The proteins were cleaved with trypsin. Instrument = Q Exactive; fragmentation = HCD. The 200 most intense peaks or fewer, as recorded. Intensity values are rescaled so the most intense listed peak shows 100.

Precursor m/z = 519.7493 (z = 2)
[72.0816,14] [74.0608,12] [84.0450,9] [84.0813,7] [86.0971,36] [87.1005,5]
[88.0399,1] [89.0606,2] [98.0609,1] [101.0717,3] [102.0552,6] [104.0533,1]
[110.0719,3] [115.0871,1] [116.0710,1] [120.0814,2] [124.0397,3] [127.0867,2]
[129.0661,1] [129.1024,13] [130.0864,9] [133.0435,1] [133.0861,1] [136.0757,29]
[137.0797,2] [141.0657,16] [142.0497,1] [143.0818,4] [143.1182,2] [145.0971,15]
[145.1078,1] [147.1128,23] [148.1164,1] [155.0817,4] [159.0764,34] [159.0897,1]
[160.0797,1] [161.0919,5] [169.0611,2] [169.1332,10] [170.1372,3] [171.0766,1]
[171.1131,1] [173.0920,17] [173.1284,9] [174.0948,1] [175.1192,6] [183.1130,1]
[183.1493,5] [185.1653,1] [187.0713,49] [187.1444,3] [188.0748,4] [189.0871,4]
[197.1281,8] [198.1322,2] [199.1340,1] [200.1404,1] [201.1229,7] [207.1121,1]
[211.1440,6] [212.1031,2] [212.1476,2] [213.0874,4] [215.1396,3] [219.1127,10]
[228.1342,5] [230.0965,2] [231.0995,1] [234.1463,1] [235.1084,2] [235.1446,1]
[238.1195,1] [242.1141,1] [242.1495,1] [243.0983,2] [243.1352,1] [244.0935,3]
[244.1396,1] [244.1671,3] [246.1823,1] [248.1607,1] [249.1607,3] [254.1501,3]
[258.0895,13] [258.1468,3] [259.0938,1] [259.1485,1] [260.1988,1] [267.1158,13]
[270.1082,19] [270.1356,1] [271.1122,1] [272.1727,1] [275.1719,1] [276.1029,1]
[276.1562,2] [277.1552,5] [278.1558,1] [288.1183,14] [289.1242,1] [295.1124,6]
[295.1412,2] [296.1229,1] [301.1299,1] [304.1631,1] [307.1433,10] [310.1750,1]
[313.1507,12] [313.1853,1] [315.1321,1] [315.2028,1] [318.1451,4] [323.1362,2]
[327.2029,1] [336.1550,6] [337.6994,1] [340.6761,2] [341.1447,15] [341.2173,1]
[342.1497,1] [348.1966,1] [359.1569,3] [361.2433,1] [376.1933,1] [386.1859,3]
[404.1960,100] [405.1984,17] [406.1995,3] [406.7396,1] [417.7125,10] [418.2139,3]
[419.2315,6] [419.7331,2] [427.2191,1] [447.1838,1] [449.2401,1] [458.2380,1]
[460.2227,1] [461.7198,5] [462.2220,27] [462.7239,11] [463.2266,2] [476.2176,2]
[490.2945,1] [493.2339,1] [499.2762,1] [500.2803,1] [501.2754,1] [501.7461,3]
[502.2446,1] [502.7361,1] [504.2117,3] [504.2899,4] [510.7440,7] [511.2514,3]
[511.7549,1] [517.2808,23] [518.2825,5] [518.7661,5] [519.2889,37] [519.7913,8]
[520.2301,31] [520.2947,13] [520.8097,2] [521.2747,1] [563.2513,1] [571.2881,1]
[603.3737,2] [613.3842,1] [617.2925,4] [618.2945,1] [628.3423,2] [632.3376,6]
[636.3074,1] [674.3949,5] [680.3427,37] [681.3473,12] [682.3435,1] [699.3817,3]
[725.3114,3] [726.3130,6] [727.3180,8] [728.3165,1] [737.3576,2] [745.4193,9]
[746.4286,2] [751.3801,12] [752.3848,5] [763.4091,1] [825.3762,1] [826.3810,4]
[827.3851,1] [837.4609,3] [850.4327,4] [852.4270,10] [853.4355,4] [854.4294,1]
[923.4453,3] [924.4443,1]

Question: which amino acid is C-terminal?
Lysine, symbol K.

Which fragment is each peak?
* 74.0608 = immonium T
* 84.0450 = immonium E-H2O
* 84.0813 = immonium K-NH3
* 86.0971 = immonium L/I
* 87.1005 = immonium L/I isotope
* 102.0552 = immonium E
* 129.1024 = y1-H2O
* 130.0864 = y1-NH3
* 133.0435 = immonium C(cam)
* 136.0757 = immonium Y
* 137.0797 = immonium Y isotope
* 145.0971 = internal TA-CO
* 147.1128 = y1
* 148.1164 = y1 isotope
* 155.0817 = internal TA-H2O
* 159.0764 = a2
* 160.0797 = a2 isotope
* 169.0611 = b2-H2O
* 173.0920 = internal TA
* 174.0948 = internal TA isotope
* 183.1493 = internal LP-CO
* 187.0713 = b2
* 188.0748 = b2 isotope
* 207.1121 = internal AY-CO
* 211.1440 = internal LP
* 213.0874 = internal ET-H2O
* 230.0965 = internal PC[Carbamidomethyl]-CO
* 231.0995 = internal ET
* 235.1084 = internal AY
* 249.1607 = internal YL-CO
* 258.0895 = internal PC[Carbamidomethyl]
* 259.0938 = internal PC[Carbamidomethyl] isotope
* 270.1082 = b3-H2O
* 271.1122 = b3-H2O isotope
* 277.1552 = internal YL
* 278.1558 = internal YL isotope
* 288.1183 = b3
* 289.1242 = b3 isotope
* 307.1433 = y2
* 318.1451 = internal TAY-H2O
* 336.1550 = internal TAY
* 340.6761 = y5 2+
* 341.1447 = b4-H2O
* 342.1497 = b4-H2O isotope
* 359.1569 = b4
* 376.1933 = y6 2+
* 386.1859 = y3-H2O
* 404.1960 = y3
* 405.1984 = y3 isotope
* 406.1995 = y3 2nd isotope
* 417.7125 = y7-H2O 2+
* 418.2139 = y7-H2O 2+ isotope
* 449.2401 = internal TAYL
* 504.2117 = b5-H2O
* 510.7440 = precursor-H2O 2+
* 517.2808 = y4
* 518.2825 = y4 isotope
* 617.2925 = b6-H2O
* 618.2945 = b6-H2O isotope
* 680.3427 = y5
* 681.3473 = y5 isotope
* 751.3801 = y6
* 752.3848 = y6 isotope
* 852.4270 = y7
* 853.4355 = y7 isotope

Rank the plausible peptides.
1. GETAYLPC[Carbamidomethyl]K (confidence 99%)

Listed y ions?
y1, y2, y3, y4, y5, y6 and y7.

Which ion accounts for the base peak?
m/z 404.1960 is labelled y3, which refers to the last 3 residues (PCK), charge 1+.